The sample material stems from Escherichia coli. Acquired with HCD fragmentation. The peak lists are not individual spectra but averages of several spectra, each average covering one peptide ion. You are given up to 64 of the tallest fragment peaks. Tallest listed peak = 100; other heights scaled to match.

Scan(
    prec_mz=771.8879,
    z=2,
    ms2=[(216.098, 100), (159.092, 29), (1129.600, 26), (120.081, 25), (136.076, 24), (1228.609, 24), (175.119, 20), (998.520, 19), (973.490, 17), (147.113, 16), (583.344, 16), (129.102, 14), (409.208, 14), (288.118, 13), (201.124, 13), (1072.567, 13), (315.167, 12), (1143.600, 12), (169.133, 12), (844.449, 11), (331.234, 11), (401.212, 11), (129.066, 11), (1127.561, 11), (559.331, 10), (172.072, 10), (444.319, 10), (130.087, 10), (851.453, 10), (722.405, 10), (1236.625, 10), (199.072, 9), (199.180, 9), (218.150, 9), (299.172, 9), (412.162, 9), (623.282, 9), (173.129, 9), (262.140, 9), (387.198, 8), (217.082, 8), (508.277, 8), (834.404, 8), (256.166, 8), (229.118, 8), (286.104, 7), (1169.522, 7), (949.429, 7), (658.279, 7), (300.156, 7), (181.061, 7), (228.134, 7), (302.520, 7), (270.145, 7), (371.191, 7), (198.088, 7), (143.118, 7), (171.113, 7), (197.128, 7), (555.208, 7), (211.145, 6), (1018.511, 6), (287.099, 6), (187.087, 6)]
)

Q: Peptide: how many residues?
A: Number of residues: 13.

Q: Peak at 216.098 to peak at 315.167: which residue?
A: Measured gap 99.069 versus residue mass 99.068: a match to valine (V).

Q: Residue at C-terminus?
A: Lysine, i.e. K.

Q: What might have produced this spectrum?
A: TNVTEFEYDILAK
Confidence: almost certain

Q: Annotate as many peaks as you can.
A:
120.081 → immonium F
129.102 → y1-H2O
130.087 → y1-NH3
136.076 → immonium Y
147.113 → y1
198.088 → b2-H2O
199.072 → b2-NH3
201.124 → y2-NH3
216.098 → b2
218.150 → y2
229.118 → internal DI
315.167 → b3
331.234 → y3
444.319 → y4
555.208 → internal FEYD
722.405 → y6
851.453 → y7
998.520 → y8
1127.561 → y9
1228.609 → y10

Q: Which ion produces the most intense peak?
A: m/z 216.098, ion b2, the first 2 residues (TN), charge 1+.

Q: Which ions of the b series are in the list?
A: b2 and b3.